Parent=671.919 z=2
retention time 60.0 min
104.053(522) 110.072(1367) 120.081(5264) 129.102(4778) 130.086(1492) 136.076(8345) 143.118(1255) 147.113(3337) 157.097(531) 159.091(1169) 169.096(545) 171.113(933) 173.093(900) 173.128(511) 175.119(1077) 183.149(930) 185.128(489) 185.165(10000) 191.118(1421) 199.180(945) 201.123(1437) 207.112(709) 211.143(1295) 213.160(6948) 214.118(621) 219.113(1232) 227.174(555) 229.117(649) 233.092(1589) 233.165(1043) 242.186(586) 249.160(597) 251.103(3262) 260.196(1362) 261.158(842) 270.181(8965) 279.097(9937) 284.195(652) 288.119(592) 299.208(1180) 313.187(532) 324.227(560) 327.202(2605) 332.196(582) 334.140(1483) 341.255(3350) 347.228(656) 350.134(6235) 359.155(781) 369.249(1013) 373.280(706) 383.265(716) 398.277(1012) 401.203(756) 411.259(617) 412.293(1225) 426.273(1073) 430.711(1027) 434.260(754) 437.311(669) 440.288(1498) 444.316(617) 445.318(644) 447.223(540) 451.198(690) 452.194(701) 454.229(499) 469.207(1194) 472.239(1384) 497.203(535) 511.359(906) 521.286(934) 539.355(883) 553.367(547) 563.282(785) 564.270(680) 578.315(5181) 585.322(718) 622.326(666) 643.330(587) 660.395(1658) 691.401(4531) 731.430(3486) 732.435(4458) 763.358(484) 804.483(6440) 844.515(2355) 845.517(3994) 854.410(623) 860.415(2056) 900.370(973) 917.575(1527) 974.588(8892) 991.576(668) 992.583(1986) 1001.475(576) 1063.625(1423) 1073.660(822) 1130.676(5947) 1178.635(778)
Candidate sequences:
  VLGVGIILGSSTVK: very high
Molecular formula: C61H111N15O18
Backbone bonds with an ion: 10 of 13
Protein: Mannose-P-dolichol utilization defect 1 protein homolog (PSYICH_LOCUS11896, A0A9P0GFI8)
Protein's organism: Psylliodes chrysocephalus
Order taken from the database: V1-L2, G9-S10, T12-V13
Peak annotations: 129.10 -> y1-H2O, 130.09 -> y1-NH3, 147.11 -> y1, 185.17 -> a2, 213.16 -> b2, 214.12 -> int. GVG, 242.19 -> a3, 270.18 -> b3, 284.20 -> int. GII, 327.20 -> int. LGVG, 341.26 -> a4, 347.23 -> y3, 369.25 -> b4, 383.27 -> int. VGII, 398.28 -> a5, 426.27 -> b5, 434.26 -> y4, 511.36 -> a6, 539.36 -> b6, 578.32 -> y6, 691.40 -> y7, 804.48 -> y8, 917.58 -> y9, 974.59 -> y10, 1073.66 -> y11, 1130.68 -> y12

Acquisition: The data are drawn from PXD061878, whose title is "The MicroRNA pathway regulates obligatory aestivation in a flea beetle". Origin (species): Psylliodes chrysocephalus. Sample conditions: material: whole body, adult females (pool of 4). Digestion of the proteins employed trypsin. These are HCD spectra acquired on Q Exactive.